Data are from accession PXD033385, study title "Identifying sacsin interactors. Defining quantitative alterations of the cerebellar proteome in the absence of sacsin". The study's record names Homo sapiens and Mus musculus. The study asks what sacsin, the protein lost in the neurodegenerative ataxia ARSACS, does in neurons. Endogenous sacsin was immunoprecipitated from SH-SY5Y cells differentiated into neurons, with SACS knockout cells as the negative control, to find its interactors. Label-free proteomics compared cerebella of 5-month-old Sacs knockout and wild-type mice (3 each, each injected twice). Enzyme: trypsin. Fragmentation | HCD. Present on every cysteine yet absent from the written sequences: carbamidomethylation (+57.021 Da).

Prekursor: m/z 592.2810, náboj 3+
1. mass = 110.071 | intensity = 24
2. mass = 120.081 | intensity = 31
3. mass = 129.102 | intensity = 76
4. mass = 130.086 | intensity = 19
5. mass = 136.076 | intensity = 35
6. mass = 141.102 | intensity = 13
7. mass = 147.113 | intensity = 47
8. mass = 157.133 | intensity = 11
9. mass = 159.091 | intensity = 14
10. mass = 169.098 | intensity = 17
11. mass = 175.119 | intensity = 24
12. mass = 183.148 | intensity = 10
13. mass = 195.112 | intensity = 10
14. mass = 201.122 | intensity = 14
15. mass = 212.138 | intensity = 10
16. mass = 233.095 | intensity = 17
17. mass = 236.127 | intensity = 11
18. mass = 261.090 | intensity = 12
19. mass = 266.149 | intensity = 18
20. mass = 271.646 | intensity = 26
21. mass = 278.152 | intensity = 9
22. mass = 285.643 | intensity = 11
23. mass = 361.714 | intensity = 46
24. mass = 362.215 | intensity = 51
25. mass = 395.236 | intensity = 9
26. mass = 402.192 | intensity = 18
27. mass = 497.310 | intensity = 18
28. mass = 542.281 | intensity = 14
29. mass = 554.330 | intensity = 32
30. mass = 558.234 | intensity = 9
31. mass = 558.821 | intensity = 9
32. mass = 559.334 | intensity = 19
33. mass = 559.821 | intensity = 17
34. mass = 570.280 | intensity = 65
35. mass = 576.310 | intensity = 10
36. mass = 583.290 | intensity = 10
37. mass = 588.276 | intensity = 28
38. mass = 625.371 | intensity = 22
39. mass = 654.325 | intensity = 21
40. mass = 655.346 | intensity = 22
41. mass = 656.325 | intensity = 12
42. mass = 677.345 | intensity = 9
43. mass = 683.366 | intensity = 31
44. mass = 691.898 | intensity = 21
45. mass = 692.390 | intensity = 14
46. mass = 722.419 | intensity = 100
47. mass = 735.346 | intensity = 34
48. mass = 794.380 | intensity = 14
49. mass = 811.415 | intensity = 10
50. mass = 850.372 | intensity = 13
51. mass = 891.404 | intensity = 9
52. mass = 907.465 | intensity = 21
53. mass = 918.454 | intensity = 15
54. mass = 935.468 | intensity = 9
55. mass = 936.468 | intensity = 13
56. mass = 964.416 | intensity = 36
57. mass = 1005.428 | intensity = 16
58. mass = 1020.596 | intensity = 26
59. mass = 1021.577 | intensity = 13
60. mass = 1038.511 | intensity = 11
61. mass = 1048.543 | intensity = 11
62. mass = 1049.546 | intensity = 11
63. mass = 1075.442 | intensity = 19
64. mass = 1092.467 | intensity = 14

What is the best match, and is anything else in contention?
MRNPAIQNDFSYYR (0.99)

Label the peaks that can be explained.
* 120.08 = immonium F
* 136.08 = immonium Y
* 175.12 = y(1)
* 285.64 = b(5)++
* 402.19 = b(3)
* 570.28 = b(5)
* 588.28 = y(4)
* 683.37 = b(6)
* 735.35 = y(5)
* 811.42 = b(7)
* 850.37 = y(6)
* 907.47 = b(8)-H2O
* 964.42 = y(7)
* 1075.44 = y(8)-NH3
* 1092.47 = y(8)

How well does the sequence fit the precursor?
Since the calculated m/z is 592.2825, the error works out to -2.5 ppm.

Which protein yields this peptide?
CYFIP-related Rac1 interactor A (CYRIA, Q9H0Q0, Homo sapiens), residues 146 to 159; the same sequence is also encoded elsewhere (other genes: 1).